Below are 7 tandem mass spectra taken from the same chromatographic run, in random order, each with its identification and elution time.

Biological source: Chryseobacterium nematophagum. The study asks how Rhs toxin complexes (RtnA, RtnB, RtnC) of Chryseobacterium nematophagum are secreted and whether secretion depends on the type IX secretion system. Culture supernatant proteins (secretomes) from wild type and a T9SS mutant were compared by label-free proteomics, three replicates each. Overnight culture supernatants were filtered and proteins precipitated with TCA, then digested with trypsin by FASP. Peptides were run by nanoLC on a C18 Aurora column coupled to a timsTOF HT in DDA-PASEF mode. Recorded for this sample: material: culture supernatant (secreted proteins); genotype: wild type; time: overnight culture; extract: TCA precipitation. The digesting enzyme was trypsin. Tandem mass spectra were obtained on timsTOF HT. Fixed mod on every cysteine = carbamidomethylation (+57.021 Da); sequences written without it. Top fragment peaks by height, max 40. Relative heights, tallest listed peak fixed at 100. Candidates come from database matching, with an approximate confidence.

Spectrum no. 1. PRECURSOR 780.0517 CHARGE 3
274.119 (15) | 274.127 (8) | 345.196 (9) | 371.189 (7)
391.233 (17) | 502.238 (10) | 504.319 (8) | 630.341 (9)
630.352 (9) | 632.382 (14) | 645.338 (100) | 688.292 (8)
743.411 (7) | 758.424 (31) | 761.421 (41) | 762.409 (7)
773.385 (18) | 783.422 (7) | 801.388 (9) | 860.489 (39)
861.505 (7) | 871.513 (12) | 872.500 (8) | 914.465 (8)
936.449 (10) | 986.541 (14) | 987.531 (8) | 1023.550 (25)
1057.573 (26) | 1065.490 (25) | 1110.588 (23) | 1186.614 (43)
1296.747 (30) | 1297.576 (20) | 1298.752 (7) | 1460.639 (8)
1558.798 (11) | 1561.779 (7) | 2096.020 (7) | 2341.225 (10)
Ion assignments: y6 at 761.421, y7 at 860.489, b10 at 1065.490, y8 at 1023.550, y9 at 1110.588, b12-H2O at 1297.576, b8 at 773.385, y3 at 391.233, y5 at 632.382, b9 at 936.449, b13-H2O at 1460.639, y4 at 504.319
Best candidate: GPAPVSTYYEYSYVQ[+0.9840]QIFPK (0.98)
RT: 56.6 min

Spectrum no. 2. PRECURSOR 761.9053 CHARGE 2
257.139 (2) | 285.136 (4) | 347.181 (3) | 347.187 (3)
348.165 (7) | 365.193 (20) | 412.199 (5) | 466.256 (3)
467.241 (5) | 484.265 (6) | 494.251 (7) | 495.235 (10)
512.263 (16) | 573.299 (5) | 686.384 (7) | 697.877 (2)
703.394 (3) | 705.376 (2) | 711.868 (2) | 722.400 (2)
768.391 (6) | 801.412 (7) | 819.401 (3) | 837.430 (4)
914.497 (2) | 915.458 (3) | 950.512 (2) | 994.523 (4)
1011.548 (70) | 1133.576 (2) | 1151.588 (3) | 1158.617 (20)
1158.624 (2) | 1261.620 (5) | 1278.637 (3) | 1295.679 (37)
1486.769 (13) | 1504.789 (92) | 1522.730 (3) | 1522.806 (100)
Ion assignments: p at 1522.806, y9 at 1011.548, y11 at 1295.679, b3 at 365.193, y10 at 1158.617, b4 at 512.263, b4-NH3 at 495.235, b3-NH3 at 348.165, y7 at 801.412, y6 at 686.384, b4-H2O at 494.251, a4 at 484.265, y5 at 573.299, b7 at 837.430, y9-NH3 at 994.523, int HF at 285.136, b3-H2O at 347.181, b10 at 1151.588, y12 2+ at 697.877, b6 at 722.400, b10-H2O at 1133.576, y8 at 914.497, b6-NH3 at 705.376, b8 at 950.512, int HF-CO at 257.139
Best candidate: QVHFPIDISNQPK (0.99)
RT: 45.5 min

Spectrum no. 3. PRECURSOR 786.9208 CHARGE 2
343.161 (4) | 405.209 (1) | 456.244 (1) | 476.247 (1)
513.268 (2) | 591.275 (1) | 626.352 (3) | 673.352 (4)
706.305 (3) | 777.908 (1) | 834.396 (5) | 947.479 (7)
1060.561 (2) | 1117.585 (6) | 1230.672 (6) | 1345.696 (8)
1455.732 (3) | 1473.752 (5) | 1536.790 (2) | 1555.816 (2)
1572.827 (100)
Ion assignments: p at 1572.827, y13 at 1345.696, y9 at 947.479, y11 at 1117.585, y12 at 1230.672, y14 at 1473.752, y8 at 834.396, b3 at 343.161, y13 2+ at 673.352, b6 at 626.352, y14-H2O at 1455.732, y7 at 706.305, b5 at 513.268, y10 at 1060.561, y5 at 476.247, y6 at 591.275, y4 at 405.209, p-H2O 2+ at 777.908, b4 at 456.244
Best candidate: VQDLGIIKDDASNGK (0.99)
RT: 41.8 min

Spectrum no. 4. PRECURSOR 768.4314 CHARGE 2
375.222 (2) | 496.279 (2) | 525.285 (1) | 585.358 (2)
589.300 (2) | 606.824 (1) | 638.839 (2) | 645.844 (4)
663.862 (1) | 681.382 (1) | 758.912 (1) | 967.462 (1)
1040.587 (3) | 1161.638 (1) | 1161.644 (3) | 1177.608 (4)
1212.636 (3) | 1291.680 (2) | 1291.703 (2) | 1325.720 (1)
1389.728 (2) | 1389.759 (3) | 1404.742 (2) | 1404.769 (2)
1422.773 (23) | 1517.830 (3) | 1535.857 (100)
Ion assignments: p at 1535.857, y13 at 1422.773, b12 2+ at 645.844, y11 at 1212.636, y9 at 1040.587, b13 at 1389.759, y5 at 585.358, y3 at 375.222, b5 at 496.279, y13-H2O at 1404.769, b11 at 1161.638, y12 at 1325.720, y11 2+ at 606.824
Best candidate: IPIGDQGRNPIEVK (0.99)
RT: 38.1 min

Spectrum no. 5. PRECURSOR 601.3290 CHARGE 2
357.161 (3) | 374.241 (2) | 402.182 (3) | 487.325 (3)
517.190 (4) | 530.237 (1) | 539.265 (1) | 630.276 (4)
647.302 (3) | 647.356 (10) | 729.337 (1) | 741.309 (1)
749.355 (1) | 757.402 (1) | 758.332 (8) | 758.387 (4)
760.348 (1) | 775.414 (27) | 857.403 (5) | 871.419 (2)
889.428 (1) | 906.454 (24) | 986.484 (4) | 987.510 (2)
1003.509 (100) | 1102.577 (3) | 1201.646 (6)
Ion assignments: y8 at 1003.509, y6 at 775.414, y7 at 906.454, y5 at 647.356, int PMQCLQ at 758.332, p at 1201.646, int PMQCL at 630.276, int PMQC at 517.190, y6-NH3 at 758.387, y8-NH3 at 986.484, y9 at 1102.577, int PMQ at 357.161, y4 at 487.325, int QCL at 402.182, y3 at 374.241, int QCLQ at 530.237, y7-NH3 at 889.428
Best candidate: VVPMQCLQVK (0.99)
RT: 34.1 min

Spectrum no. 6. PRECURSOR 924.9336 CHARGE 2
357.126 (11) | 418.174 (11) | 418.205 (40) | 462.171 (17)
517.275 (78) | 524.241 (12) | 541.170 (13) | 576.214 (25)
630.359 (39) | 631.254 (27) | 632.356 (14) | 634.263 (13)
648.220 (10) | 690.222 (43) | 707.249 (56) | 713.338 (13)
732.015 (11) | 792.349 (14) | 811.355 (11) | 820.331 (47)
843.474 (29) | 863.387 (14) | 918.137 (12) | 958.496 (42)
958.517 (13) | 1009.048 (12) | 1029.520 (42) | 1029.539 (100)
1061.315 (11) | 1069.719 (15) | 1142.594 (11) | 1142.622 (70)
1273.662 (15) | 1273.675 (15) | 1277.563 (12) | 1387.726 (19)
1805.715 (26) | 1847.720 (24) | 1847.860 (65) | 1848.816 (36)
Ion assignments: y9 at 1029.539, y4 at 517.275, y10 at 1142.622, b6 at 707.249, b7 at 820.331, b6-NH3 at 690.222, y8 at 958.496, y3 at 418.205, y5 at 630.359, y7 at 843.474, b5 at 576.214, y12 at 1387.726, b4 at 462.171, y11 at 1273.662
Best candidate: SDMQNMIAN[+0.9840]NVIVENR (0.98)
RT: 43.7 min

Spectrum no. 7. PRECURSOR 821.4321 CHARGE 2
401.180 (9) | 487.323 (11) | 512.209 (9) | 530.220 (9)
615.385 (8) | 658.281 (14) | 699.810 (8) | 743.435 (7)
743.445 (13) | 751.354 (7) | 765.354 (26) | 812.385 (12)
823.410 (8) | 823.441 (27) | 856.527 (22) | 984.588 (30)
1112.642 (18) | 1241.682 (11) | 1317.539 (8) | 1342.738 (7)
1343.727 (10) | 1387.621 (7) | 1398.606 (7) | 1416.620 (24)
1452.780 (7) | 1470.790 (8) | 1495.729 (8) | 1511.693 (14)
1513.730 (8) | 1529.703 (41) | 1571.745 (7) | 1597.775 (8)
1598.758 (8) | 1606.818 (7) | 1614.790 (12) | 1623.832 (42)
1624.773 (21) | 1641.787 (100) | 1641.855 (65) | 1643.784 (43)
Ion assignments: p at 1641.855, y9 at 984.588, y7 at 856.527, y10 at 1112.642, b6 at 658.281, y6 at 743.445, y11 at 1241.682, y4 at 487.323, b5 at 530.220, b4 at 401.180, b5-H2O at 512.209, y5 at 615.385, y13 at 1470.790, y13-H2O at 1452.780, y12 at 1342.738
Best candidate: NGQTEQGALQQLNIK (0.99)
RT: 34.3 min